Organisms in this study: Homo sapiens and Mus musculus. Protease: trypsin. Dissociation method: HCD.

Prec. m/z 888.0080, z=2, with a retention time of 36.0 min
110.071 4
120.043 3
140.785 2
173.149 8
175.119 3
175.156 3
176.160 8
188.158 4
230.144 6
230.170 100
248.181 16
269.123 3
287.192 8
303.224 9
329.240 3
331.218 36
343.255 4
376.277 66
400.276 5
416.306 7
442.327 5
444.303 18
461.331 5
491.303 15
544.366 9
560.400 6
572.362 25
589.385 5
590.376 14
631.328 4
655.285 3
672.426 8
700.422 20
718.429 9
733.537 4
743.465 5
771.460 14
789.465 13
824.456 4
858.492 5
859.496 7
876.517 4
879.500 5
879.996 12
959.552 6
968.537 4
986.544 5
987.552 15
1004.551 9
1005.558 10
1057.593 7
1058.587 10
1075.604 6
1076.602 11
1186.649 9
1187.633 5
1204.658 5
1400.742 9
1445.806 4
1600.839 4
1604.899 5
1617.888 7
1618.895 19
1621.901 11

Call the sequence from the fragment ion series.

With m/z 888.0080 and charge 2+, the precursor has a neutral mass of 1774.001 Da.

With water plus a proton (19.018) as the starting point, the y ladder from the C-terminus reads:
y1 376.277: +357.259 = K(+229.16)
y2 491.303: +115.026 = D
y3 590.376: +99.073 = V
y4 718.429: +128.053 = Q
y5 789.465: +71.036 = A
y7 1004.551: +215.086 = a gap, perhaps N + T, or Q + S
y8 1075.604: +71.053 = A
The last y ion falls 699.40 short of MH+, which corresponds to unidentified residues

b series | from N-terminus | start H+ (1.007):
b1 331.218: +330.211 = T with the terminal +229.16
b2 444.303: +113.085 = L/I
b3 572.362: +128.059 = Q
b4 700.422: +128.060 = Q
b5 771.460: +71.038 = A
b6 858.492: +87.032 = S
b7 986.544: +128.052 = Q
b8 1057.593: +71.049 = A

The assignment is (tmt)-TLQQASQAQVDK(tmt), and calculation gives its mass as 1773.999 Da. The steps do not tell L from I, so the letters chosen there are not shown by the ladders.

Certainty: very high
Identified fragments: {"230.170": "intact tag", "303.224": "a1", "331.218": "b1", "376.277": "y1", "416.306": "a2", "444.303": "b2", "491.303": "y2", "544.366": "a3", "572.362": "b3", "590.376": "y3", "672.426": "a4", "700.422": "b4", "718.429": "y4", "743.465": "a5", "771.460": "b5", "789.465": "y5", "858.492": "b6", "879.500": "parent-NH3(2+)", "968.537": "b7-H2O", "986.544": "b7", "1004.551": "y7", "1005.558": "y7 M+1", "1057.593": "b8", "1058.587": "b8 M+1", "1075.604": "y8"}